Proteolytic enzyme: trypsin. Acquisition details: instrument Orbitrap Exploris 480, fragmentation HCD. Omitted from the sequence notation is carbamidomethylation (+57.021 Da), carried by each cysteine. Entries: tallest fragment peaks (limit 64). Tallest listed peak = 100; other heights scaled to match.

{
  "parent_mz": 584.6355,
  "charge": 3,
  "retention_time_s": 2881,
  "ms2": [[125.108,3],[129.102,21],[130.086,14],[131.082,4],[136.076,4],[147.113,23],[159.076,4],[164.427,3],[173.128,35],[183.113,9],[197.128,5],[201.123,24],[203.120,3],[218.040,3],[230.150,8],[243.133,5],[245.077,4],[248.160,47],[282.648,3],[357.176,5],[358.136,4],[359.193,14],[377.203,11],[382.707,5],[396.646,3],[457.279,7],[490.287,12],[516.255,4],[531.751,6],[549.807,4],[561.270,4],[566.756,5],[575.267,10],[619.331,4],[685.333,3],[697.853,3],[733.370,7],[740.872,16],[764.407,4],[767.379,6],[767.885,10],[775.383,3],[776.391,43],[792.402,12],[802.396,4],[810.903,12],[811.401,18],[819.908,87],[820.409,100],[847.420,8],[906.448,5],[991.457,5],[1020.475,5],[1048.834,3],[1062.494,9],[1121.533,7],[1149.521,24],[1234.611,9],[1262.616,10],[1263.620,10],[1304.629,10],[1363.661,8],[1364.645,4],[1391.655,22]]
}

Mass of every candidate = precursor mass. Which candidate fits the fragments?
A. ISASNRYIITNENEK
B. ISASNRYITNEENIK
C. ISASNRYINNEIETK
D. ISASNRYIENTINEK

Choose C, ISASNRYINNEIETK.

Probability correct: 99%
Assigned peaks:
  147.113 y1
  248.160 y2
  377.203 y3
  490.287 y4
  619.331 y5
  733.370 y6
  847.420 y7
  740.872 y12(2+)
  776.391 y13(2+)
  819.908 y14(2+)
  201.123 b2
  359.193 b4
  792.402 b7
  1262.616 b11
  129.102 y1-H2O
  130.086 y1-NH3
  230.150 y2-H2O
  767.379 y13-H2O(2+)
  767.885 y13-NH3(2+)
  810.903 y14-H2O(2+)
  811.401 y14-NH3(2+)
  183.113 b2-H2O
  775.383 b7-NH3
  173.128 a2
  764.407 a7
  1234.611 a11
  131.082 int SA-CO
  159.076 int SA
  243.133 int EI
  357.176 int NEI
  358.136 int NNE
  136.076 imm(Y)
  820.409 y14(2+) isotope
  1263.620 b11 isotope